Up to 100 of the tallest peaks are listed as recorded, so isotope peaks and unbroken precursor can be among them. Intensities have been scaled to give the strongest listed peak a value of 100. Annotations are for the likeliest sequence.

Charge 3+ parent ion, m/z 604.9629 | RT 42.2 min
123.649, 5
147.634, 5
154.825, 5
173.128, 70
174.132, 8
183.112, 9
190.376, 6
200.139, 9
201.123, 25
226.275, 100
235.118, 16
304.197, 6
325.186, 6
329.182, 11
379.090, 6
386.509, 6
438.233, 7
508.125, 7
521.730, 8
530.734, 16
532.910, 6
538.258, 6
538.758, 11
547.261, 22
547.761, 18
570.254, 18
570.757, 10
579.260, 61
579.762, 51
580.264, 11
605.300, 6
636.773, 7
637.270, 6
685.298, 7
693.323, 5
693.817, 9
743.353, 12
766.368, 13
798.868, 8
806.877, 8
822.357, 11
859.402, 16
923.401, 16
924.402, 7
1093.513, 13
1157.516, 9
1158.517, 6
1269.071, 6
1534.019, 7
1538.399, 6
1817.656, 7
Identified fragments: y5 at 685.298 | y6 at 822.357 | y7 at 923.401 | y8++ at 530.734 | y9 at 1157.516 | y9++ at 579.260 | y10++ at 636.773 | y11++ at 693.323 | y13++ at 806.877 | y13+++ at 538.258 | b2 at 201.123 | b3 at 329.182 | y7-CH4SO at 859.402 | y8-H2O++ at 521.730 | y9-CH4SO at 1093.513 | y9-CH4SO++ at 547.261 | y9-H2O++ at 570.254 | b2-H2O at 183.112 | a2 at 173.128 | int PH at 235.118 | a2 isotope at 174.132 | y9-CH4SO++ isotope at 547.761 | y9-H2O++ isotope at 570.757 | y9++ isotope at 579.762 | y9++ 2nd isotope at 580.264 | y10++ isotope at 637.270 | y7 isotope at 924.402 | y9 isotope at 1158.517
First choice: SLQVIDPHTHEYM[Oxidation]AR
Est. probability: 0.99
Modifications: oxidation on M13
Chemical formula: C78H121N23O25S
Mass error: +2.4 ppm
Share of listed intensity explained: 65%
Cleavages seen: 9 of 14
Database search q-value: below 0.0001
Protein: Eukaryotic translation initiation factor 3 subunit C (CHLRE_04g217550v5, A0A2K3DTD5)
Position in protein: 375-389
Residues whose order the peaks leave open: S1-L2, E11-R15

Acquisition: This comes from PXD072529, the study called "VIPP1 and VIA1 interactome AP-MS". The study's record names Synechocystis sp. PCC 6803 and Chlamydomonas reinhardtii. Protease used: trypsin. The technique used to fragment the peptides was HCD.